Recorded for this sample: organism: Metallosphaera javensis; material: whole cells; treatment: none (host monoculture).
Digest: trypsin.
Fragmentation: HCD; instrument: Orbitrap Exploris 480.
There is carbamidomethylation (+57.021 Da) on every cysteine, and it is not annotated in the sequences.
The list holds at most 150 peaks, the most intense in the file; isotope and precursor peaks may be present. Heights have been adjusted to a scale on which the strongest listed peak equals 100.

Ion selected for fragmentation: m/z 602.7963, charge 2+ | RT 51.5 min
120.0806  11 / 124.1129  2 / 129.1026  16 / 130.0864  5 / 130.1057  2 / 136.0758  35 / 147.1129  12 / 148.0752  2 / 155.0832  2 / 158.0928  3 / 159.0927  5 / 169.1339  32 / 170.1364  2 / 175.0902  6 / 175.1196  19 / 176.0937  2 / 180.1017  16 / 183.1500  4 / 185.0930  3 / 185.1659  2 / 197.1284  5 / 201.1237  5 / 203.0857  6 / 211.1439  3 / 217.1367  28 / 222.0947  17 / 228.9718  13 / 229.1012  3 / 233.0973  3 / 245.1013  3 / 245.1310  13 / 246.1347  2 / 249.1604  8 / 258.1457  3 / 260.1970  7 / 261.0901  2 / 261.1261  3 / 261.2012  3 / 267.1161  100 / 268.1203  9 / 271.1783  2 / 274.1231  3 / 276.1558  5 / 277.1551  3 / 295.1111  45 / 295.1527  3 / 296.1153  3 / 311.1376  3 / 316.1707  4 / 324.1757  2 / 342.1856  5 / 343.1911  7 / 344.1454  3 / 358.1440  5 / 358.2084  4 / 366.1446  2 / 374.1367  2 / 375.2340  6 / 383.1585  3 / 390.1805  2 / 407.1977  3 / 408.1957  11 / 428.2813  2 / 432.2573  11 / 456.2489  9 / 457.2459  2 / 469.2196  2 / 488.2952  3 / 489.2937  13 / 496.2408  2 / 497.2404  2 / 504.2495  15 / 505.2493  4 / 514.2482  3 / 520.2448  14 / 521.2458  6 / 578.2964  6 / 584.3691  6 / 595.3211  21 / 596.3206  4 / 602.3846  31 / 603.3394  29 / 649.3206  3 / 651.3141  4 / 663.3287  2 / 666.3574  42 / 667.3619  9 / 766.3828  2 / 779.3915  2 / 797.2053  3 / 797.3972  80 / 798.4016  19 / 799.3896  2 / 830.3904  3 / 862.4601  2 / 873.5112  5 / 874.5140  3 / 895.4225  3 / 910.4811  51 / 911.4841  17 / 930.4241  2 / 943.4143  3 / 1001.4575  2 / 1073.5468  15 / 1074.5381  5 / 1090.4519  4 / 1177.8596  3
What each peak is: y1 +R 175.12 | y3 +SL 375.23 | y4 +G 432.26 | y5 +Y 595.32 | y6 +A 666.36 | y7 +M 797.40 | y8 +I 910.48 | y9 +Y 1073.55 | b2 +MY 295.11 | b3 +I 408.20 | y1-NH3 158.09 | y2-NH3 271.18 | y3-NH3 358.21 | y5-NH3 578.30 | y7-H2O 779.39 | b3-H2O 390.18 | a2 267.12 | MA-CO internal 175.09 | SL internal 201.12 | MA internal 203.09 | IM-CO internal 217.14 | IM internal 245.13 | YI-CO internal 249.16 | GSL internal 258.15 | YI internal 277.16 | IMA internal 316.17 | immonium Y 136.08 | IM internal 13C 246.13 | a2 13C 268.12 | b2 13C 296.12 | y5 13C 596.32 | y6 13C 667.36 | y7 13C 798.40 | y8 13C 911.48
Rank 1: MYIMAYGSLR (99%)
Mods: none
Elemental formula: C54H85N13O14S2
Calculated mass: 1203.5780 Da
Precursor error: +0.0 ppm
Matched intensity: 58%
Neutral mass: 1203.578 Da
Residues whose order the peaks leave open: S8-L9